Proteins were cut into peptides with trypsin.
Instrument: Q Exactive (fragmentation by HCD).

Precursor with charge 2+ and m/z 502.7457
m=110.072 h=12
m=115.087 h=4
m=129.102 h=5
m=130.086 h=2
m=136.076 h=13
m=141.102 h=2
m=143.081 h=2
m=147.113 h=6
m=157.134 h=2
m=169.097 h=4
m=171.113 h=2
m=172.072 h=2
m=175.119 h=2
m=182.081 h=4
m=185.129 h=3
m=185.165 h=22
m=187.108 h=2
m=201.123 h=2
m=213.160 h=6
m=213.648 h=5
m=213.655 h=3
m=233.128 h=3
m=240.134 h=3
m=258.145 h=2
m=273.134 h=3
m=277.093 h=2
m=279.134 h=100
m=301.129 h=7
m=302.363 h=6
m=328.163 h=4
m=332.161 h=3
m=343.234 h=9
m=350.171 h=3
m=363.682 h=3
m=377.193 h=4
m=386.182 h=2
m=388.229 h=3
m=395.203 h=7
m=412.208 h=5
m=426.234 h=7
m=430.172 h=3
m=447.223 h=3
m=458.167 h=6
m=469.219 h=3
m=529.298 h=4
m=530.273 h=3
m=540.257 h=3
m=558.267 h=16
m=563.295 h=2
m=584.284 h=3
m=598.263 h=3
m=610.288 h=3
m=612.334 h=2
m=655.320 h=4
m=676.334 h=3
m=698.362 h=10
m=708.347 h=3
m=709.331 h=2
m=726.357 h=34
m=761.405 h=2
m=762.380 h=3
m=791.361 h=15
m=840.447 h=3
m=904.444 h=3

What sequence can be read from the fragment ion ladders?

Precursor (2+) at m/z 502.7457: neutral mass 1003.477 Da.

The y ions, taken from the C-terminus, build up from water plus a proton (19.018):
y1 182.081: +163.063 = Y
y2 279.134: +97.053 = P
y3 350.171: +71.037 = A
y4 447.223: +97.052 = P
y5 610.288: +163.065 = Y
Difference between MH+ and the last y ion: 394.20 = unidentified residues

Stepping through the b ions from the N-terminus, beginning from a proton (1.007):
b2 258.145: +257.138 = tentatively E + K, or R + T, order unknown
b3 395.203: +137.058 = H
b4 558.267: +163.064 = Y
b5 655.320: +97.053 = P
b6 726.357: +71.037 = A
Step from the last b ion to MH+ less water: 260.12 = tentatively L/I + M(+15.99), or P + Y, order unknown

These steps get as far as <gap 257.138>HYPAPY, leaving the gaps open.

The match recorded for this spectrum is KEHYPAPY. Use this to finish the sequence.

KE accounts for the 257.138 gap (calc. 257.138).
Whole peptide: calculated 1003.476 Da, measured 1003.477.

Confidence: 0.99
Explained peaks:
279.134  y2
726.357  b6
558.267  b4
136.076  Y immonium
110.072  H immonium
698.362  a6
301.129  internal HY
395.203  b3
412.208  b7++
328.163  b5++
655.320  b5
182.081  y1
377.193  b3-H2O
169.097  internal PA
447.223  y4
430.172  internal EHY
363.682  b6++
610.288  y5
273.134  internal HY-CO
708.347  b6-H2O
350.171  y3
332.161  y3-H2O
469.219  internal HYPA
540.257  b4-H2O
240.134  b2-H2O
530.273  a4
141.102  internal PA-CO
258.145  b2
709.331  b6-NH3